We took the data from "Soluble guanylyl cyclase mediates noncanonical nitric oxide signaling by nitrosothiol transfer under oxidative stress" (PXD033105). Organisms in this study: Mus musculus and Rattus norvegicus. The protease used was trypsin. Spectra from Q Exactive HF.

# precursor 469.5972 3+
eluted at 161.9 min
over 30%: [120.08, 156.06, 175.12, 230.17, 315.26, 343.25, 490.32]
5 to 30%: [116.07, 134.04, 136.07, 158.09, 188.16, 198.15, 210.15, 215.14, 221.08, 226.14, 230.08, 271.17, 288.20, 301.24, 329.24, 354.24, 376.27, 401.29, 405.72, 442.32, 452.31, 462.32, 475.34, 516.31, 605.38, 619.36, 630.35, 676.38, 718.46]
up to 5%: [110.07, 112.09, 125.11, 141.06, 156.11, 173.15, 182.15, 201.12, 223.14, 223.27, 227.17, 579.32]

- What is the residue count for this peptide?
  Its length is 10 residues.

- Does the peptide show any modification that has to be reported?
  Yes, a TMT 6/10/11-plex tag on the N-terminus.

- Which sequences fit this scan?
  (+229.16)-IFEGTNDILR
Confidence in the match: secure, 99%

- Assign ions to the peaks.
  whole tag 230.17, b1 343.25, b2 490.32, Imm-F 120.08, y1 175.12, a1 315.26, y3 401.29, y4 516.31, y2 288.20, b3 619.36, y5 630.35, b4 676.38, y2-17 271.17, ND internal 230.08, y1-17 158.09, a2 462.32, IL internal 227.17, Imm-R-17 112.09

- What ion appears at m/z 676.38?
  The peak at m/z 676.38 is b4: the first 4 residues (IFEG), charge 1+.

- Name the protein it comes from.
  Very long-chain specific acyl-CoA dehydrogenase, mitochondrial (Acadvl, P45953, Rattus norvegicus), residues 460 to 469.

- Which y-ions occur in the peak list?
  y1, y2, y3, y4 and y5.

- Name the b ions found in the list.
  b1, b2, b3 and b4.